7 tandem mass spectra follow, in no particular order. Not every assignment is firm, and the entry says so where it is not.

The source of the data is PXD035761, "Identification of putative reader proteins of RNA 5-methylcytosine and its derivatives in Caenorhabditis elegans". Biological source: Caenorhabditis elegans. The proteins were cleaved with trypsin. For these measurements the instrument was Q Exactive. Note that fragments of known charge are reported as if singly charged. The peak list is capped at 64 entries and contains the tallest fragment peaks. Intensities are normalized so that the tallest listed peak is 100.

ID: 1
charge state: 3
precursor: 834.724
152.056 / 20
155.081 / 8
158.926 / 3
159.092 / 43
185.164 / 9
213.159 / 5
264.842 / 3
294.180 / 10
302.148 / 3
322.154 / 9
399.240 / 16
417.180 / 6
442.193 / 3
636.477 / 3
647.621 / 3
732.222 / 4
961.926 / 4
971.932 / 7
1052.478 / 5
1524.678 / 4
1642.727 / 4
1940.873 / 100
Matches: {"IVWYPGFN[+0.9840]GEQSSLNDREDFK": "70%"}
Peak identities: 155.081: internal PG, 159.092: imm. W, 185.164: a2+, 213.159: b2+, 294.180: y2+, 302.148: internal PGF, 399.240: b3+, 417.180: internal PGFN[+0.9840], 961.926: y17-H2O++, 1052.478: y18++, 1524.678: y13+, 1940.873: y17+

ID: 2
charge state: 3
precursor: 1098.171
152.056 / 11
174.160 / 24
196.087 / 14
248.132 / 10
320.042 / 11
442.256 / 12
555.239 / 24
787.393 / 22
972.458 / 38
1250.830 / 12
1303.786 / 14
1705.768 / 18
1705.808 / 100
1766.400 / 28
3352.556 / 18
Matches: {"M[+15.9949]HGNVPGAAMYNPTQPGPGYYVANPMQQQR isolated at M+2": "45%", "MHGNVP[+15.9949]GAAMYNPTQPGPGYYVANPMQQQR isolated at M+2": "10%"}
Peak identities, assuming the first: 555.239: b5+, 787.393: y6+, 972.458: y8+, 1705.808: y15+

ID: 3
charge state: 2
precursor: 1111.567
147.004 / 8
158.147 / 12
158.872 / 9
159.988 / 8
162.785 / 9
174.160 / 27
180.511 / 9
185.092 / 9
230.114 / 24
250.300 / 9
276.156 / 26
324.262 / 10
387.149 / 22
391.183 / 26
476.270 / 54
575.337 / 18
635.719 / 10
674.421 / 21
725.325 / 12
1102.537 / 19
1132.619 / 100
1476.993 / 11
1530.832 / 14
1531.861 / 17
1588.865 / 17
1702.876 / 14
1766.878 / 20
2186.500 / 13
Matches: {"QTTTSN[+0.9840]GPTTVSTAAQVVTVEK isolated at M+1": "90%"}
Peak identities: 230.114: b2+, 276.156: y2+, 391.183: internal TTTS, 476.270: y4+, 575.337: y5+, 1102.537: precursor-NH3++, 1132.619: y11+, 1530.832: y15+, 1702.876: y17+

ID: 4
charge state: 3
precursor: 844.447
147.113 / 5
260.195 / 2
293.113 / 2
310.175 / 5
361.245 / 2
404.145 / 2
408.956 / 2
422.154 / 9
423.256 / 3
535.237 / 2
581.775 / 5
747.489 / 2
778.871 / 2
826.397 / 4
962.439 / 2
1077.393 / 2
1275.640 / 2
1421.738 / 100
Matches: unassigned

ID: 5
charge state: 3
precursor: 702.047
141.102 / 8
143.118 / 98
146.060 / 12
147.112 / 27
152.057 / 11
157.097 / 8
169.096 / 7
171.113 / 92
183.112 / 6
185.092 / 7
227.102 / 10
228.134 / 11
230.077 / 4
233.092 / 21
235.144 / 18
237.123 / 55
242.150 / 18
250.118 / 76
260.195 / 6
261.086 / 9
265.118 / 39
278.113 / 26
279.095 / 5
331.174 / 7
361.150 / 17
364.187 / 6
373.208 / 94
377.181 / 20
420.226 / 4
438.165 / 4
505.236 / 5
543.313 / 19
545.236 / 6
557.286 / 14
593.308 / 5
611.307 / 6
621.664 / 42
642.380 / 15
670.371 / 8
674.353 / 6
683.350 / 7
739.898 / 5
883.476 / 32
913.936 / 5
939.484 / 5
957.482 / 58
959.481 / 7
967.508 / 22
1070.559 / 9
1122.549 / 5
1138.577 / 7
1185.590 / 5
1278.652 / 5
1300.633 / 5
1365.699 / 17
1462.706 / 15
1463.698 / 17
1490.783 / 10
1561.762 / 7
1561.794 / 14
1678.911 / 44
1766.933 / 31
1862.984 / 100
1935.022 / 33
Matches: {"AVAPSSLISH[+57.0215]DDLVVGLPEK": "55%", "AVAPSSLISHD[+57.0215]DLVVGLPEK": "10%", "AVAPSSLISHDD[+57.0215]LVVGLPEK": "10%"}
Peak identities, assuming the first: 141.102: internal AP-CO, 143.118: a2+, 147.112: y1+, 157.097: internal VG, 169.096: internal AP, 171.113: b2+, 185.092: internal PS, 227.102: internal PE, 242.150: b3+, 373.208: y3+, 543.313: y5+, 621.664: y17+++, 642.380: y6+, 674.353: y12-H2O++, 683.350: y12++, 739.898: y13++, 883.476: y16++, 967.508: y18++, 1365.699: y12+, 1678.911: y15+, 1862.984: y17+

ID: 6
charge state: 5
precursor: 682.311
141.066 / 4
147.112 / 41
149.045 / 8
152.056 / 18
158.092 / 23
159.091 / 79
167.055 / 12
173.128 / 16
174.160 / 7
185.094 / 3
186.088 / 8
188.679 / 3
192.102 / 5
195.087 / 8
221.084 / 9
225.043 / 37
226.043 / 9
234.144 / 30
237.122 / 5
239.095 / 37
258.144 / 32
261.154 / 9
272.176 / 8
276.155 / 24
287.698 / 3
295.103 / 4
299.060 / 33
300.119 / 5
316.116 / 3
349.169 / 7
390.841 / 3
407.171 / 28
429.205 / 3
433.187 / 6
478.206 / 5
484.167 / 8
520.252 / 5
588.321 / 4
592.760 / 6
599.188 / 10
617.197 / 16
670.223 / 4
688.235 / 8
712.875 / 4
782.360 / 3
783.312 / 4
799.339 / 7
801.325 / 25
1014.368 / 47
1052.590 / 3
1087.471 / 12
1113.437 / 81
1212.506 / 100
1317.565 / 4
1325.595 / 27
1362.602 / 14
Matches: {"HGDDC[+57.0215]SARDVVIPSDSEQN[+0.9840]TYDVRDLIDSK": "65%", "HGDDC[+57.0215]SARDVVIPSDSEQ[+0.9840]NTYDVRDLIDSK": "20%"}
Peak identities, assuming the first: 147.112: y1+, 195.087: b2+, 234.144: y2+, 300.119: internal PSD, 349.169: y3+, 1014.368: b9+, 1113.437: b10+, 1212.506: b11+, 1325.595: b12+

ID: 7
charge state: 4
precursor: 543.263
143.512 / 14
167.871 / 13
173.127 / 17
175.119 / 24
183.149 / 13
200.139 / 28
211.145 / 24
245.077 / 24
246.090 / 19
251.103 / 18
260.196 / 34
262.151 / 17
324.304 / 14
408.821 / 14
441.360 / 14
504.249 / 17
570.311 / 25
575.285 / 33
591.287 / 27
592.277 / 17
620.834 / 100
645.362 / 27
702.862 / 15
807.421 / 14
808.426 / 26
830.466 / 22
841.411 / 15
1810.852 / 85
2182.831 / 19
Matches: {"MNIEDYYTTAHGVREEIK isolated at M+1": "90%"}
Peak identities: 245.077: internal ED, 246.090: b2+, 260.196: y2+, 570.311: y10++, 620.834: y11++, 830.466: y7+, 841.411: y14++, 1810.852: y15+